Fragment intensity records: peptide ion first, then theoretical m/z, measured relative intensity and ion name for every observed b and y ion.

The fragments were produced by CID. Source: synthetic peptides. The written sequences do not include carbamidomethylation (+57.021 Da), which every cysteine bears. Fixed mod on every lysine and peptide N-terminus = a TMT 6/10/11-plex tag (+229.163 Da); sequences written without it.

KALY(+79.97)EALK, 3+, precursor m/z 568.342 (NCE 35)
280.702	8	y3++
294.218	54	b1++
329.736	88	b2++
345.223	1	y4++
376.276	56	y1
386.278	83	b3++
489.360	44	y2
507.793	60	b4++
523.280	5	y6++
558.799	28	y7++
560.397	37	y3
572.314	33	b5++
587.428	11	b1
607.833	100	b6++
658.465	6	b2
664.375	55	b7++
689.440	32	y4
771.549	4	b3
932.469	22	y5
1045.553	23	y6
1116.590	17	y7
1143.622	2	b5
1214.659	3	b6
1327.743	4	b7

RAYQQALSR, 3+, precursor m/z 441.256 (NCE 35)
175.119	31	y1
193.639	9	b1++
229.158	6	b2++
262.151	19	y2
310.690	12	b3++
375.235	59	y3
386.271	6	b1
446.272	28	y4
474.267	84	b6++
530.809	44	b7++
574.331	100	y5
620.372	12	b3
702.389	6	y6
748.430	3	b4
865.453	3	y7
947.526	3	b6

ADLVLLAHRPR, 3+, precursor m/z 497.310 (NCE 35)
175.119	11	y1
214.640	1	y3++
272.172	30	y2
283.169	20	y4++
301.207	6	b1
318.688	20	y5++
375.230	24	y6++
416.234	50	b2
428.273	25	y3
431.772	10	y7++
481.306	10	y8++
529.318	40	b3
531.829	4	b8++
537.848	81	y9++
565.332	44	y4
595.362	15	y10++
609.880	58	b9++
628.387	100	b4
636.369	35	y5
658.406	27	b10++
741.471	94	b5
749.453	15	y6
854.555	21	b6
862.537	5	y7
925.592	21	b7
1062.651	2	b8